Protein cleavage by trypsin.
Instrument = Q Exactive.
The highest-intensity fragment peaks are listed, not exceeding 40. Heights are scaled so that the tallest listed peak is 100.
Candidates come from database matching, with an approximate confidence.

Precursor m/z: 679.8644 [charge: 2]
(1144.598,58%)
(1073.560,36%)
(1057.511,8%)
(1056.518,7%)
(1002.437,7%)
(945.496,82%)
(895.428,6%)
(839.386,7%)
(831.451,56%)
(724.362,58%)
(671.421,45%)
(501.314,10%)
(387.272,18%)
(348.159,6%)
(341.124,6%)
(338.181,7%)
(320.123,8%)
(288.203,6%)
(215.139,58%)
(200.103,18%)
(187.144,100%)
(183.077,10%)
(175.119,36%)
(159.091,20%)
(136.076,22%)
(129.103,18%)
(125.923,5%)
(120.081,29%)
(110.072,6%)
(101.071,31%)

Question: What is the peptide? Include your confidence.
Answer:
* TLAQNC(+57.02)GLNVIR, 0.99

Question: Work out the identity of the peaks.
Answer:
- 101.071: Q immonium
- 175.119: y1
- 187.144: a2
- 200.103: int. AQ
- 215.139: b2
- 288.203: y2
- 387.272: y3
- 501.314: y4
- 671.421: y6
- 831.451: y7
- 945.496: y8
- 1056.518: y9-17
- 1073.560: y9
- 1144.598: y10

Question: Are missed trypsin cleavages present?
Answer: None were missed.

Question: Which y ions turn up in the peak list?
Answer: y1, y2, y3, y4, y6, y7, y8, y9 and y10.

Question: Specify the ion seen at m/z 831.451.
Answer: At m/z 831.451: y7, corresponding to the last 7 residues (CGLNVIR), charge 1+.

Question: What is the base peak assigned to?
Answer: m/z 187.144 is assigned as a2, that is, the first 2 residues (TL), charge 1+, minus CO.